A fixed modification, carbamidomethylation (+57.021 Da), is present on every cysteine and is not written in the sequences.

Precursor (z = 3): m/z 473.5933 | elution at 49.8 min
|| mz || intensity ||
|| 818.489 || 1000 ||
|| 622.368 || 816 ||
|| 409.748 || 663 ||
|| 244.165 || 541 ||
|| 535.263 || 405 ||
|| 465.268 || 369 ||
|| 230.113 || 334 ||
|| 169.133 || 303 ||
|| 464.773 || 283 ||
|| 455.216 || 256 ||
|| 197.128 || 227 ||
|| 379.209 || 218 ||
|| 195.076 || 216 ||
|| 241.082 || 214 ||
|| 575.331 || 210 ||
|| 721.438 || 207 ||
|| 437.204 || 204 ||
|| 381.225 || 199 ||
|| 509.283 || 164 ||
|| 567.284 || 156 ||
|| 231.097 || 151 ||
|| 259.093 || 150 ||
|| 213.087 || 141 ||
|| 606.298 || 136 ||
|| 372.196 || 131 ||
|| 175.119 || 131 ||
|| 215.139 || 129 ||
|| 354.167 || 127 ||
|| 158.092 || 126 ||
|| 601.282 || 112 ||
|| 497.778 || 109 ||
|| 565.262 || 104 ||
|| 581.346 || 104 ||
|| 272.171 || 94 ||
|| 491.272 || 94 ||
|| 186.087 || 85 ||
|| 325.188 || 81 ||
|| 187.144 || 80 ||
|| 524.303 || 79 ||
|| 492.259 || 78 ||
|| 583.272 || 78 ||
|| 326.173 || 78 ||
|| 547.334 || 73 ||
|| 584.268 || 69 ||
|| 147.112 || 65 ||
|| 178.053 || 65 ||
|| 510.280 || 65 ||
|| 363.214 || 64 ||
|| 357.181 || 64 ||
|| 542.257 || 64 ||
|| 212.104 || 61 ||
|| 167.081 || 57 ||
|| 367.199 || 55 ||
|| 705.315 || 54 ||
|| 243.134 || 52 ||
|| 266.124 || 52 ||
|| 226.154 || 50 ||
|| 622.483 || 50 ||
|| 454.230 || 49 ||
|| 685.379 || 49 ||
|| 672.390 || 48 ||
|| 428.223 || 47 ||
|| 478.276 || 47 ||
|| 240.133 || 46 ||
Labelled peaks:
147.112  y1 +K
244.165  y2 +P
381.225  y3 +H
509.283  y4 +Q
622.368  y5 +L
721.438  y6 +V
818.489  y7 +P
409.748  y7 2+
524.303  y9 2+ +TQ
259.093  b2 +EE
601.282  b5 +LTQ
226.154  y2-H2O
363.214  y3-H2O
491.272  y4-H2O
492.259  y4-NH3
465.268  y8-NH3 2+
241.082  b2-H2O
354.167  b3-H2O
455.216  b4-H2O
583.272  b5-H2O
231.097  a2
169.133  internal PV-CO
187.144  internal LT-CO
197.128  internal PV
212.104  internal TQ-H2O
215.139  internal LT
230.113  internal TQ
243.134  internal EL
266.124  internal QH
325.188  internal QPV
379.209  internal LQH
478.276  internal VLQH
575.331  internal PVLQH
Proposed peptide: EELTQPVLQHPK
Probability correct: 99%
Theoretical neutral mass: 1417.7565 Da
Precursor error: +1.1 ppm
Share of listed intensity explained: 68%
Bonds covered: 9 of 11
Protein match: Protein PAL OF QUIRKY (POQ, Q9LF06)
Location: 176-187

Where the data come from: This sample is of Arabidopsis thaliana origin. The peptides result from digestion with trypsin.